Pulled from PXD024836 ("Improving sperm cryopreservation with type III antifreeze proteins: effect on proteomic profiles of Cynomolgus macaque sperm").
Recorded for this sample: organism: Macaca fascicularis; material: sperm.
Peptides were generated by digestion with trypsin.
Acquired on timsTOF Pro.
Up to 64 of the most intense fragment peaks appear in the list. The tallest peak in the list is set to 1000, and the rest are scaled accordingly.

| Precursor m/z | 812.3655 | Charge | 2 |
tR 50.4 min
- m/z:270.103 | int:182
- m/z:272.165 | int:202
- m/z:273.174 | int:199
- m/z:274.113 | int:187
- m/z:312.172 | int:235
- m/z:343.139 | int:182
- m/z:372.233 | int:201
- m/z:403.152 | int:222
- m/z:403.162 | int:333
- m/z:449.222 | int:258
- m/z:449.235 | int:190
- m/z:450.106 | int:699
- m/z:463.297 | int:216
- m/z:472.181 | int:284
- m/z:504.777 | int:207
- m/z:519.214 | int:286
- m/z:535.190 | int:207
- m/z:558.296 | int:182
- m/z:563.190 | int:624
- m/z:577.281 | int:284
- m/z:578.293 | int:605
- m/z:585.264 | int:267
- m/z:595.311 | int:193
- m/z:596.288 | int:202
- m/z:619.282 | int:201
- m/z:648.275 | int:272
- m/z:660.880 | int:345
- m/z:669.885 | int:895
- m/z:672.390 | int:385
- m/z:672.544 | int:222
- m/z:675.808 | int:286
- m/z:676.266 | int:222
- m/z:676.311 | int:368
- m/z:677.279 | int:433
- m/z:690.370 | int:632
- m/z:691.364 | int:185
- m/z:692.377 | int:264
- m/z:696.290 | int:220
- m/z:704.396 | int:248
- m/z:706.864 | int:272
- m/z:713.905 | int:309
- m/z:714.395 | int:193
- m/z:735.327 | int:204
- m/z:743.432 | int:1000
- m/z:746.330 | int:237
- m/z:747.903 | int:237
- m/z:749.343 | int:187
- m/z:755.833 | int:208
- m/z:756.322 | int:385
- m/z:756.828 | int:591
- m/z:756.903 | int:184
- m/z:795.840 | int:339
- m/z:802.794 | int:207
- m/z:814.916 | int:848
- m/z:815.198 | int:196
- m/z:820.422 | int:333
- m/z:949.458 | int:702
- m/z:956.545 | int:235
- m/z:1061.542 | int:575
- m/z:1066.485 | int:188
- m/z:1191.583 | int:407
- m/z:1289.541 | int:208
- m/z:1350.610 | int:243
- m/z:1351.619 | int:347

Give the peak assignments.
y2 +HR = 312.172; y3 +H = 449.235; y4 +Q = 577.281; y5 +L = 690.370; y8 +LEE = 1061.542; y10 +C[Carbamidomethyl]E = 1350.610; y10²⁺ = 675.808; y11²⁺ +C[Carbamidomethyl] = 755.833; b4 = 563.190; b5 +L = 676.266; b10-NH3²⁺ = 648.275; y10²⁺ M+1 = 676.311; y10 M+1 = 1351.619

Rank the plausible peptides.
LC[Carbamidomethyl]C[Carbamidomethyl]ELEELQHHR
Confidence in the match: 0.99

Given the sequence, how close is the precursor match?
With a calculated m/z of 812.3719, the error comes to -7.9 ppm.

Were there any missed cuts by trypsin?
No missed sites.

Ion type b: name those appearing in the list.
b4 and b5.